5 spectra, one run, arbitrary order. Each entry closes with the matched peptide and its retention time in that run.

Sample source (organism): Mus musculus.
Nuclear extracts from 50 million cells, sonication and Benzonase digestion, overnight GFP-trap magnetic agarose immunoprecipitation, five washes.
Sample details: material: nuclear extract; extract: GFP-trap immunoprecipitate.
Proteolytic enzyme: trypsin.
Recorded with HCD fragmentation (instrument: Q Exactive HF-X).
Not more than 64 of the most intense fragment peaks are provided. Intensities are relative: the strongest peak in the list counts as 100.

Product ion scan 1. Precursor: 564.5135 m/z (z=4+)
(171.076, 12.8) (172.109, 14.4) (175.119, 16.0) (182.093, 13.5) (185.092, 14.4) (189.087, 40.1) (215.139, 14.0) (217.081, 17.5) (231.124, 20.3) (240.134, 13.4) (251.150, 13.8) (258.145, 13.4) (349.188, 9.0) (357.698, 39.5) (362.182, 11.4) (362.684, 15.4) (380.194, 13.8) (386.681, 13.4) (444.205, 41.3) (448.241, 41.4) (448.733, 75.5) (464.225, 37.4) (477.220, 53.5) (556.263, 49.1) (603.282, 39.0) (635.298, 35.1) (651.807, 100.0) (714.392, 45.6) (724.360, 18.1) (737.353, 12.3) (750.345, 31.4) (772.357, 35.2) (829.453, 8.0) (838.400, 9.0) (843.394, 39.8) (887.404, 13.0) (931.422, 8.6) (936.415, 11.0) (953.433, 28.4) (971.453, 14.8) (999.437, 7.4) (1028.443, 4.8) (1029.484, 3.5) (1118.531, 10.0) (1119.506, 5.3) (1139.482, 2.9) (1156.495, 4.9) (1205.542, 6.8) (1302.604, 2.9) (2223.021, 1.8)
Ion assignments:
m/z 635.298: y(6)
m/z 772.357: y(7) +H
m/z 386.681: y(7)^2+
m/z 843.394: y(8) +A
m/z 971.453: y(9) +Q
m/z 1118.531: y(10) +F
m/z 1205.542: y(11) +S
m/z 603.282: y(11)^2+
m/z 1302.604: y(12) +P
m/z 651.807: y(12)^2+
m/z 887.404: y(16)^2+
m/z 217.081: b(2) +SE
m/z 724.360: b(6)
m/z 362.684: b(6)^2+
m/z 838.400: b(7) +N
m/z 953.433: b(8) +D
m/z 477.220: b(8)^2+
m/z 258.145: y(2)-NH3
m/z 464.225: b(4)-H2O
m/z 936.415: b(8)-NH3
m/z 1119.506: b(10)-H2O
m/z 189.087: a(2)
m/z 185.092: internal-PS
m/z 251.150: internal-HL
m/z 362.182: internal-HLE-H2O
m/z 380.194: internal-HLE
Candidate: SEKHLENDPSFQAHDTSGQK (confidence 99%)
Elution time: 25.1 minutes

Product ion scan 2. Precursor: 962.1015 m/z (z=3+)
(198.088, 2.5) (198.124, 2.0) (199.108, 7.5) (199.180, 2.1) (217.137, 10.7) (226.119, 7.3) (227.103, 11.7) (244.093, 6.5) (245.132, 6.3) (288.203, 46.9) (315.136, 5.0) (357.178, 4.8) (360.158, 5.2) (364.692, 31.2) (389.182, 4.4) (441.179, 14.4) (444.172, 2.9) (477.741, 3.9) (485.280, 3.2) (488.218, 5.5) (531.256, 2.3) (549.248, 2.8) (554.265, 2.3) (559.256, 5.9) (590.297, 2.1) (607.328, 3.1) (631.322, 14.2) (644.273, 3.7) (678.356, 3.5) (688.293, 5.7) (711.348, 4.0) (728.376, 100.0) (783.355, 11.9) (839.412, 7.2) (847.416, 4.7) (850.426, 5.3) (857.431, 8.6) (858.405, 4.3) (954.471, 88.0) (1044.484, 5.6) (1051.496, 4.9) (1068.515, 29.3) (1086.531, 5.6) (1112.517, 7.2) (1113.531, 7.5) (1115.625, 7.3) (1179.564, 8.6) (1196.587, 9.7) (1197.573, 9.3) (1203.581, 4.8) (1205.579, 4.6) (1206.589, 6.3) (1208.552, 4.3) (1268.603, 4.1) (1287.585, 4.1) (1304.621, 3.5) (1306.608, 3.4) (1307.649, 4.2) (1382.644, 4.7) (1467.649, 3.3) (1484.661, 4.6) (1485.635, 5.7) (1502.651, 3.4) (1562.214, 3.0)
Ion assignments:
m/z 288.203: y(2) +IR
m/z 631.322: y(5) +PMD
m/z 728.376: y(6) +P
m/z 364.692: y(6)^2+
m/z 954.471: y(8) +PE
m/z 477.741: y(8)^2+
m/z 1068.515: y(9) +N
m/z 1196.587: y(10) +Q
m/z 1382.644: y(11) +W
m/z 245.132: b(2) +ML
m/z 360.158: b(3) +D
m/z 488.218: b(4) +Q
m/z 559.256: b(5) +A
m/z 688.293: b(6) +E
m/z 1502.651: b(14)
m/z 711.348: y(6)-NH3
m/z 839.412: y(7)-H2O
m/z 1051.496: y(9)-NH3
m/z 1485.635: b(14)-NH3
m/z 217.137: a(2)
m/z 199.108: internal-PE-CO
m/z 227.103: internal-PE
m/z 244.093: internal-DQ
m/z 357.178: internal-LDQ
m/z 441.179: internal-PPMD
m/z 444.172: internal-DQAE
m/z 554.265: internal-PPMDI
Candidate: MLDQAENELENGGTWQNPEPPMDIR (confidence 99%)
Elution time: 78.5 minutes

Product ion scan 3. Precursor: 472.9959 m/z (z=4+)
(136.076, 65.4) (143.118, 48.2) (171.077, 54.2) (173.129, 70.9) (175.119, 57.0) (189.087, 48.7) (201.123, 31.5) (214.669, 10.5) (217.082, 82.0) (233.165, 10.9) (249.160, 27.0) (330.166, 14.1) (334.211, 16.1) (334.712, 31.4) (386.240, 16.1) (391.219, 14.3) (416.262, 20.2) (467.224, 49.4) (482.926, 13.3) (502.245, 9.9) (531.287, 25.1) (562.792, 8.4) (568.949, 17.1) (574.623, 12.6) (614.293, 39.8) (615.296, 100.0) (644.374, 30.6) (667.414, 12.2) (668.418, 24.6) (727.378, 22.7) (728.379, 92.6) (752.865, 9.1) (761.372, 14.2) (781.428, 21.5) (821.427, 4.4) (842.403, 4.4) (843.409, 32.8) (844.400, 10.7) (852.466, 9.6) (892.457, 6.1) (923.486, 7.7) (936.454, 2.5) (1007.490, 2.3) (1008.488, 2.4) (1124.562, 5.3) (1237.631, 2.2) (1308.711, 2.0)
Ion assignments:
m/z 175.119: y(1) +R
m/z 416.262: y(3) +IQ
m/z 531.287: y(4) +D
m/z 644.374: y(5) +L
m/z 781.428: y(6) +H
m/z 391.219: y(6)^2+
m/z 852.466: y(7) +A
m/z 1124.562: y(10) +SNA
m/z 562.792: y(10)^2+
m/z 1308.711: y(12) +AL
m/z 217.082: b(2) +TD
m/z 614.293: b(13)-H2O^2+
m/z 189.087: a(2)
Candidate: TDAGVHALSNAAHLDIQR (confidence 99%)
Likely also present: TDLFYER (2+), giving b(3) 330.166, y(3) 467.224, y(5) 727.378, y(6) 842.403
Elution time: 47.8 minutes

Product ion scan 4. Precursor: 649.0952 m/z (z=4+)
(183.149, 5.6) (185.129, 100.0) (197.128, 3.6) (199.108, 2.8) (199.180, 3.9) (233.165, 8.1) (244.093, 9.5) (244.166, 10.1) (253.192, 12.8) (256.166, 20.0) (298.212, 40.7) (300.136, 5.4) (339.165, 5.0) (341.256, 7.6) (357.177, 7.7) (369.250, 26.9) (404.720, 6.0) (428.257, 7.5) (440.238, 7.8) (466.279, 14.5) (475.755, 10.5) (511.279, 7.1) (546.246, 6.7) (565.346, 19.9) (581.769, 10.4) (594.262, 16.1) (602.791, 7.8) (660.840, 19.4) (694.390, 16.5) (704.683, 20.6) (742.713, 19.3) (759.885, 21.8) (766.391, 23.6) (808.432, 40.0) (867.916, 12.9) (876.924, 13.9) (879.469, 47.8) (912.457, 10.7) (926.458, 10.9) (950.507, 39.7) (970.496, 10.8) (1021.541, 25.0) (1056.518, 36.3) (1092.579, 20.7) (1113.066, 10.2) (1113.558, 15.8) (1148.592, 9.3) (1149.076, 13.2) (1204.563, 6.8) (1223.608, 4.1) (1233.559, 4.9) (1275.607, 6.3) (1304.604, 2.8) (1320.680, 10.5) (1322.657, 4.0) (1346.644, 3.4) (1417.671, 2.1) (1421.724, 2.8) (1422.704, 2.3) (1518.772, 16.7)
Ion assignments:
m/z 466.279: y(3) +YKR
m/z 565.346: y(4) +V
m/z 694.390: y(5) +E
m/z 808.432: y(6) +N
m/z 404.720: y(6)^2+
m/z 879.469: y(7) +A
m/z 440.238: y(7)^2+
m/z 950.507: y(8) +A
m/z 475.755: y(8)^2+
m/z 1021.541: y(9) +A
m/z 511.279: y(9)^2+
m/z 1092.579: y(10) +A
m/z 1320.680: y(12) +PM
m/z 660.840: y(12)^2+
m/z 1421.724: y(13) +T
m/z 1518.772: y(14) +P
m/z 759.885: y(14)^2+
m/z 970.496: y(18)^2+
m/z 1056.518: y(20)^2+ +GD
m/z 704.683: y(20)^3+
m/z 1113.066: y(21)^2+ +L
m/z 185.129: b(2) +LA
m/z 298.212: b(3) +I
m/z 369.250: b(4) +A
m/z 876.924: y(16)-NH3^2+
m/z 926.458: y(17)-NH3^2+
m/z 341.256: a(4)
m/z 199.108: internal-PT
m/z 244.093: internal-NE
m/z 256.166: internal-AIA
m/z 300.136: internal-PMA
m/z 357.177: internal-ALGD
Candidate: LAIALGDAVNHPTPMAAAANEVYKR (confidence 99%)
Elution time: 61.7 minutes

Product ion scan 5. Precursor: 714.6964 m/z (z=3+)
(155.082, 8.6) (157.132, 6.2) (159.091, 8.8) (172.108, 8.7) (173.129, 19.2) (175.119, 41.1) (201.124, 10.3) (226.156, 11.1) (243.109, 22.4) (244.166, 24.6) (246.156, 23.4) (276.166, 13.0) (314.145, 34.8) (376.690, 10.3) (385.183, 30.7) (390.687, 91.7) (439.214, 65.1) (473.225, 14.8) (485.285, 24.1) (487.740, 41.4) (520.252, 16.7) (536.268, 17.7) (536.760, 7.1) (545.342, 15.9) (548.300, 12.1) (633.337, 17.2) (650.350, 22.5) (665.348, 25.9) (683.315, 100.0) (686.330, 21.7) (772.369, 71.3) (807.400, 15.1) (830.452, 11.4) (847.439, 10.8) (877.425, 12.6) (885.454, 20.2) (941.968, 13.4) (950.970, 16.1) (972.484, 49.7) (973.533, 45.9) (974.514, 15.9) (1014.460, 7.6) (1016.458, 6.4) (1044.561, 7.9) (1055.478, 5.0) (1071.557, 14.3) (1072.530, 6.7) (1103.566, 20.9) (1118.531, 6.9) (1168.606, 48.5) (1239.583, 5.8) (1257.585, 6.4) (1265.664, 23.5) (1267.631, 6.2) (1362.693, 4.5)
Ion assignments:
m/z 175.119: y(1) +R
m/z 246.156: y(2) +A
m/z 772.369: y(8)
m/z 885.454: y(9) +L
m/z 972.484: y(10) +S
m/z 1071.557: y(11) +V
m/z 1168.606: y(12) +P
m/z 1265.664: y(13) +P
m/z 633.337: y(13)^2+
m/z 520.252: b(4)
m/z 683.315: b(5) +Y
m/z 390.687: b(6)^2+ +P
m/z 877.425: b(7) +P
m/z 439.214: b(7)^2+
m/z 487.740: b(8)^2+ +P
m/z 536.268: b(9)^2+ +P
m/z 173.129: internal-SL-CO
m/z 201.124: internal-SL
Candidate: SRFEYPPPPVSLGSSSHAAR (confidence 99%)
Elution time: 47.9 minutes